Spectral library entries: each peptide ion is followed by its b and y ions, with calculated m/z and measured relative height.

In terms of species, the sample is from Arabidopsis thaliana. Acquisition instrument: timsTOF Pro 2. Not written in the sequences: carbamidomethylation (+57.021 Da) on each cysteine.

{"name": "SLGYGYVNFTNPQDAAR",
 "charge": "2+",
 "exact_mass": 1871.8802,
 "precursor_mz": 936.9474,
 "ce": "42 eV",
 "mass": [771.374, 258.145, 432.220, 657.331, 641.293, 478.230, 872.422, 246.156, 854.404, 1019.490, 740.361, 1232.602, 1452.687, 560.279, 1133.533, 1001.473, 1672.771],
 "RelativeIntensity": [100, 88, 77, 72, 64, 52, 47, 46, 45, 43, 40, 37, 31, 25, 23, 19, 14],
 "label": ["y7", "b3", "y4", "y6", "b6", "b5", "y8", "y2", "b8", "y9", "b7", "y11", "y13", "y5", "y10", "b9", "y15"]}

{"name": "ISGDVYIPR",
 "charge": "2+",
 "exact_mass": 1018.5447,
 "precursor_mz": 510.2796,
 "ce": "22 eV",
 "mass": [548.319, 819.436, 647.388, 748.388, 385.256, 373.172, 906.468, 762.414],
 "RelativeIntensity": [100, 94, 84, 80, 58, 47, 45, 38],
 "label": ["y4", "y7", "y5", "b7", "y3", "b4", "y8", "y6"]}

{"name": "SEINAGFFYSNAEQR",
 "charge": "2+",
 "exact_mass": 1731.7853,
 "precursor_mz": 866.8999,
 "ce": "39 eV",
 "mass": [1289.591, 1014.464, 867.396, 444.209, 572.267, 866.404, 515.246, 1516.718, 704.332, 503.257, 1218.554],
 "RelativeIntensity": [100, 85, 84, 80, 80, 79, 75, 74, 72, 68, 22],
 "label": ["y11", "y8", "y7", "b4", "b6", "b8", "b5", "y13", "y6", "y4", "y10"]}

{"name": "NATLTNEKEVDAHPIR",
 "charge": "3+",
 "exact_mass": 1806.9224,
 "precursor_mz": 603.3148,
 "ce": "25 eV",
 "mass": [704.863, 1408.718, 811.928, 654.339, 708.379, 385.256, 593.352],
 "RelativeIntensity": [100, 72, 71, 69, 60, 47, 40],
 "label": ["y12++", "y12", "y14++", "y11++", "y6", "y3", "y5"]}

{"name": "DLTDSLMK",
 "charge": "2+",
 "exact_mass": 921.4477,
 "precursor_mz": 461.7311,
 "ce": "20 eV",
 "mass": [278.153, 694.344, 478.269, 593.296, 807.428],
 "RelativeIntensity": [100, 80, 76, 59, 41],
 "label": ["y2", "y6", "y4", "y5", "y7"]}

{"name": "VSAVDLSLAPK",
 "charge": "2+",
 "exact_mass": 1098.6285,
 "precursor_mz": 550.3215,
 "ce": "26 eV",
 "mass": [628.403, 244.166, 258.145, 743.430, 913.535, 1000.567, 842.498, 785.440],
 "RelativeIntensity": [100, 97, 88, 88, 62, 52, 34, 29],
 "label": ["y6", "y2", "b3", "y7", "y9", "y10", "y8", "b8"]}

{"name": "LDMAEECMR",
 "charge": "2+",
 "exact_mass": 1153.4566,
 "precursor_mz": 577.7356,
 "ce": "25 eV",
 "mass": [724.275, 595.233, 926.353, 560.238, 466.190, 795.312, 1041.380],
 "RelativeIntensity": [100, 78, 64, 55, 52, 50, 47],
 "label": ["y5", "y4", "y7", "b5", "y3", "y6", "y8"]}

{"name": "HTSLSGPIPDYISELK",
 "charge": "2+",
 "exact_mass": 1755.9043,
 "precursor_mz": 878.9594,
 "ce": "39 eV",
 "mass": [1005.500, 793.420, 1318.689, 1174.635, 1431.773, 526.262],
 "RelativeIntensity": [100, 62, 43, 39, 28, 25],
 "label": ["b10", "b8", "y12", "y10", "y13", "b5"]}